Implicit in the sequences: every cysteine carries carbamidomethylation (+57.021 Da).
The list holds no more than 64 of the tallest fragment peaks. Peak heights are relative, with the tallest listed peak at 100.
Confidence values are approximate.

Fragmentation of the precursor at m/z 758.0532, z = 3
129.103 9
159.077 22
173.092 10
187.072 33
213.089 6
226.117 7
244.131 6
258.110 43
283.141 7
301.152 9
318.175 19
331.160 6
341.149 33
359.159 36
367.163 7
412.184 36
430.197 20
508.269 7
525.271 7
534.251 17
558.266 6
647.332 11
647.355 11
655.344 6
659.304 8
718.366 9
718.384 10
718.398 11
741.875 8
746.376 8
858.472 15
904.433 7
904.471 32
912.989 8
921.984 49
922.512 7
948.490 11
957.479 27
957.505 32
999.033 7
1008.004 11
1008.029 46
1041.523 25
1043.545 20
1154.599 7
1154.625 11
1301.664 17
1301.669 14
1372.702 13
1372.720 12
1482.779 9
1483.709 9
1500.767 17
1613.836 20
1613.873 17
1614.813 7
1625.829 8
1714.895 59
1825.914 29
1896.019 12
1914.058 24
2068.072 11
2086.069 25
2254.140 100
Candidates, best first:
- DAATAQTLQAFLHWAITDGNK [high]
PTMs: none
Elemental formula: C101H154N28O32
Theoretical neutral mass: 2271.1284 Da
Precursor error: +4.1 ppm
Explained intensity: 66%
Bonds covered: 15 of 20
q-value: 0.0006
Observed mass: 2271.138 Da
Residues whose order the peaks leave open: D1-A2, H13-W14, T17-D18, G19-K21
Peak assignments: 129.103 [y1-H2O], 159.077 [a2], 173.092 [AT internal], 187.072 [b2], 244.131 [y2-NH3], 258.110 [b3], 301.152 [y3-NH3], 318.175 [y3], 331.160 [a4], 341.149 [b4-H2O], 359.159 [b4], 412.184 [b5-H2O], 430.197 [b5], 508.269 [LHWA internal], 534.251 [y5], 647.332 [y6], 659.304 [b7], 718.366 [y7], 741.875 [y13-H2O^2], 912.989 [y16-H2O^2], 921.984 [y16^2], 948.490 [y17-H2O^2], 957.505 [y17^2], 999.033 [y18-H2O^2], 1008.029 [y18^2], 1041.523 [y9], 1043.545 [y19^2], 1154.599 [y10], 1301.664 [y11], 1372.702 [y12], 1483.709 [y13-NH3], 1500.767 [y13], 1613.836 [y14], 1625.829 [b15], 1714.895 [y15], 1825.914 [y16-NH3], 2068.072 [y19-H2O], 2086.069 [y19]

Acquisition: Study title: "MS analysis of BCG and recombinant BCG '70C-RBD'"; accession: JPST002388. The sample: organism: Mycobacterium bovis BCG; medium: Sauton medium; extract: SDS-PAGE gel band, in-gel trypsin digest. Proteolysis: trypsin. The peptides were measured on TripleTOF 5600.